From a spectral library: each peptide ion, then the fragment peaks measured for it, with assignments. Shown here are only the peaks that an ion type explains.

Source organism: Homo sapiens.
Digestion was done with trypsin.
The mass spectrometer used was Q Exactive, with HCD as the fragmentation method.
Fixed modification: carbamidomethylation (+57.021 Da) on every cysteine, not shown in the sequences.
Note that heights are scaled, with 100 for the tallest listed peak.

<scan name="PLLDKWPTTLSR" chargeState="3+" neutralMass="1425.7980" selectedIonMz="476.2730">
<mzs>158.09 159.09 175.12 183.15 211.14 245.13 337.70 439.26 543.29 577.33 656.38 674.39 860.46</mzs>
<intensities>8 45 39 70 37 9 8 8 10 28 23 100 14</intensities>
<annotation>"y_1-NH3" "imm(W)" "y_1" "a_2" "b_2" "y_2-NH3" "y_6^2" "b_4" "y_9-H2O^2" "y_5" "y_6-H2O" "y_6" "y_7"</annotation>
</scan>
Confidence: 0.99